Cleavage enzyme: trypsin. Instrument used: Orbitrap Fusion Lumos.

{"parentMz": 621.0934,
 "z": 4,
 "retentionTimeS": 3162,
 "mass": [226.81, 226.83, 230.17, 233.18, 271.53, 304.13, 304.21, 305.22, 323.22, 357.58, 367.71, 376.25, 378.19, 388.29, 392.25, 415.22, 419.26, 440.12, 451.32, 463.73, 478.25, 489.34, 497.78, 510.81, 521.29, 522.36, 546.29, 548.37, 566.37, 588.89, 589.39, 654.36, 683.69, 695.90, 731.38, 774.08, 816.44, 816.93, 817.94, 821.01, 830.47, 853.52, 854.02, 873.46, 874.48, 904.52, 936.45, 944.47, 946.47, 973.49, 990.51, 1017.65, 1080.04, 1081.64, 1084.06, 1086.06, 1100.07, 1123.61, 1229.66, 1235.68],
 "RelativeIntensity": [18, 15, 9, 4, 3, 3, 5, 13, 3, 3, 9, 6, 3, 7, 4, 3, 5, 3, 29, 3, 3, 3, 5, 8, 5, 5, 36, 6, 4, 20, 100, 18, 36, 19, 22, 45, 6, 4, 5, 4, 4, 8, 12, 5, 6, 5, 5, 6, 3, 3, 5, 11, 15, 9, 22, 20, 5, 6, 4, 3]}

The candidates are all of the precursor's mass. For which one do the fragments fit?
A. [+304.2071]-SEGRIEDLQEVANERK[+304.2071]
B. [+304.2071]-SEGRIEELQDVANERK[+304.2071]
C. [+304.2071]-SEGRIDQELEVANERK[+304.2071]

[+304.2071]-SEGRIEDLQEVANERK[+304.2071], choice A.

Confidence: 99%
Ions assigned: y1 451.32, y2 2+ 304.21, y6 2+ 510.81, y9 2+ 695.90, y11 2+ 817.94, y12 2+ 874.48, y14 3+ 654.36, b1 392.25, b2 521.29, b4 2+ 367.71, b7 2+ 546.29, b10 2+ 731.38, b12 2+ 816.44, b13 2+ 873.46, y5-NH3 904.52, b5-NH3 830.47, cleaved tag 305.22